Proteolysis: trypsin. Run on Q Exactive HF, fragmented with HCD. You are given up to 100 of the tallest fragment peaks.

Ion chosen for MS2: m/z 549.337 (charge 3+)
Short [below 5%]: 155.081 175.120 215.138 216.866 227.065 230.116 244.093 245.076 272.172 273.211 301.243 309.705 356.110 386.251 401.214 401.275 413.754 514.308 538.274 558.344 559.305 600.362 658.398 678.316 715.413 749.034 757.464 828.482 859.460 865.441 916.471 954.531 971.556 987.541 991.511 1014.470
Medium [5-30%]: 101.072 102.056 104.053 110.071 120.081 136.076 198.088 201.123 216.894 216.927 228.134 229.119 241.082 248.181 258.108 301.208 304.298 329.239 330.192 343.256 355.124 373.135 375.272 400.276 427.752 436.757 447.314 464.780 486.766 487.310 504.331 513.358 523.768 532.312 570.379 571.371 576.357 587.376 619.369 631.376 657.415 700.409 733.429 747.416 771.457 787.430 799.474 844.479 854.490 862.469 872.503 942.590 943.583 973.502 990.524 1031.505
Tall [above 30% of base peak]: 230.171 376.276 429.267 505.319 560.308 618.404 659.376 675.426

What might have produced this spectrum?
(tmt)-AVIGSNTVVEAK(tmt) (99%)

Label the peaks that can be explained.
- y_1 +K(tmt), 376.276
- y_2 +A, 447.314
- y_3 +E, 576.357
- y_4 +V, 675.426
- b_1 +(tmt)-A, 301.208
- b_2 +V, 400.276
- b_3 +I, 513.358
- b_4 +G, 570.379
- b_5 +S, 657.415
- b_6 +N, 771.457
- b_7 +T, 872.503
- y_3-H2O, 558.344
- y_4-NH3, 658.398
- y_5-NH3, 757.464
- y_6-H2O(2+), 429.267
- b_7-H2O, 854.490
- a_1, 273.211
- Imm-E, 102.056
- intact tag, 230.171

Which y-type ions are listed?
y1, y2, y3 and y4.